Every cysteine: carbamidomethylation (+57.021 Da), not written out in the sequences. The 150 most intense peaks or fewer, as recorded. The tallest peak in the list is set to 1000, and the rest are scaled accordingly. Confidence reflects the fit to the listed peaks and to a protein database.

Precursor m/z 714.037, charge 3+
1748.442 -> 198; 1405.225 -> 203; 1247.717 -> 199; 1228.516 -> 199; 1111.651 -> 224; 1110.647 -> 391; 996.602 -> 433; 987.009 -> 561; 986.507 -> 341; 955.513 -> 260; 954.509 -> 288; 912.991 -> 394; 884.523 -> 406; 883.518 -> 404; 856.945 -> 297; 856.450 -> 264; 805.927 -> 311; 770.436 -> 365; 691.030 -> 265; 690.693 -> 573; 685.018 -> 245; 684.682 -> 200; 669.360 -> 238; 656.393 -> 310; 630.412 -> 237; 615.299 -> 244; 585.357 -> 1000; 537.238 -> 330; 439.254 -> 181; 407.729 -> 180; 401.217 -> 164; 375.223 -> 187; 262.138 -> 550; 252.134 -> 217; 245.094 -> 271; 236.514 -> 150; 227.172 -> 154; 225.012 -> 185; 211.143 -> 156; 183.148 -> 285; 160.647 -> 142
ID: APM(+15.99)LTDFTHNLLNAPLLDK (firm)
Molecular formula: C96H154N24O29S | Explained intensity: 64% | Observed mass: 2139.089 Da | Cleavage: one end was not made by the enzyme | Order not fixed by the main ion series: A1-P2, D6-H9, P15-L16, D18-K19
Annotation:
183.148 → int(PL-CO)
211.143 → int(PL)
245.094 → int(PM(+15.99))
252.134 → b(3)-CH4SO
262.138 → y(2)
375.223 → y(3)
439.254 → int(PLLD)
585.357 → y(5)
656.393 → y(6)
770.436 → y(7)
805.927 → y(14)++
856.450 → y(15)++
856.945 → y(15)++ isotope
883.518 → y(8)
884.523 → y(8) isotope
912.991 → y(16)++
954.509 → y(17)-CH4SO++
986.507 → y(17)++
987.009 → y(17)++ isotope
996.602 → y(9)
1110.647 → y(10)
1111.651 → y(10) isotope

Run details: Proteolysis: trypsin. Acquired on Orbitrap Fusion Lumos with HCD.